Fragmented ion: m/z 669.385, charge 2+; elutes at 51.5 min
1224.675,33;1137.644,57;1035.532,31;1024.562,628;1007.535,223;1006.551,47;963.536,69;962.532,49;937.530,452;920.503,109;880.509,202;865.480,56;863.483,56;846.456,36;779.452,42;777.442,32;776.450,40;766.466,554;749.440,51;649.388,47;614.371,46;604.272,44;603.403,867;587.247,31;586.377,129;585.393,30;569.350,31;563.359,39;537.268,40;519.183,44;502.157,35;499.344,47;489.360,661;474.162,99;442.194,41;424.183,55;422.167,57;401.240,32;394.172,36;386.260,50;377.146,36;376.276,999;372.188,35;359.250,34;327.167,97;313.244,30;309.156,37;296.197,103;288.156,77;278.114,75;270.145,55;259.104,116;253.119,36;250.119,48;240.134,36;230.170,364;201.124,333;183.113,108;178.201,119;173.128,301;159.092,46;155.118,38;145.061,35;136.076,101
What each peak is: 376.276 [y1 +K(tmt)], 489.360 [y2 +L], 603.403 [y3 +N], 766.466 [y4 +Y], 880.509 [y5 +N], 937.530 [y6 +G], 1024.562 [y7 +S], 1137.644 [y8 +I], 1224.675 [y9 +S], 201.124 [b2 +LS], 401.240 [b4 +IS], 359.250 [y1-NH3], 585.393 [y3-H2O], 586.377 [y3-NH3], 749.440 [y4-NH3], 863.483 [y5-NH3], 920.503 [y6-NH3], 1006.551 [y7-H2O], 1007.535 [y7-NH3], 183.113 [b2-H2O], 296.197 [b3-H2O], 173.128 [a2], 145.061 [internal SG], 250.119 [internal NY-CO], 259.104 [internal SGN], 270.145 [internal SIS-H2O], 278.114 [internal NY], 288.156 [internal SIS], 372.188 [internal ISGN], 422.167 [internal SGNY], 136.076 [imm(Y)], 230.170 [intact tag]
Putative IDs:
* LSISGNYNLK(tmt)	99%
Molecular formula: C57[13C]4H101N14[15N]O18
Calculated mass: 1336.7554 Da
Cleavages seen: 9 of 9
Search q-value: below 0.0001
Taxon: Mus musculus
Neutral mass: 1336.755 Da
Order taken from the database: none

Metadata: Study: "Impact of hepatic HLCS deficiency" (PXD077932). Taxon: Mus musculus. Sample details: run type: fraction series; material: liver; genotype: Hlcs floxed; time: 24 h fasted; tmt mix: eGFP-injected control and iCre-injected Hlcs liver knockout; fraction: 3. Peptides were generated by digestion with trypsin. Data were collected with HCD fragmentation on Orbitrap Fusion Lumos.